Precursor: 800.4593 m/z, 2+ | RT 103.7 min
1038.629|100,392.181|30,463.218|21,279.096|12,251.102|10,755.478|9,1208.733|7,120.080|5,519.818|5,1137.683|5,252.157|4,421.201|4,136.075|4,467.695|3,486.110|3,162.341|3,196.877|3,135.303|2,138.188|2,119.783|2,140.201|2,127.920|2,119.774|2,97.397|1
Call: DYLAVPSVPLVSLAR, fairly confident, 90%
PTMs: none
Molecular formula: C74H122N18O21
Precursor mass error: +0.5 ppm
Matched intensity: 82%
Cleavages seen: 5 of 14
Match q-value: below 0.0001
Order taken from the database: D1-Y2, P6-V8, P9-R15
Ions assigned: 755.478 y7, 1038.629 y10, 519.818 y10^2, 1208.733 y12, 279.096 b2, 392.181 b3, 463.218 b4, 251.102 a2, 136.075 Imm-Y

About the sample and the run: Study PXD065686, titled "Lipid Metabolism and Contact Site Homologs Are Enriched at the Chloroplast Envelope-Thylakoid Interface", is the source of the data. organism=Lathyrus oleraceus. Sample conditions: material: chloroplast membrane fraction; extract: sucrose gradient membrane fraction, in-gel tryptic digest. Protease for the digest: trypsin. For these measurements the instrument was Orbitrap Eclipse.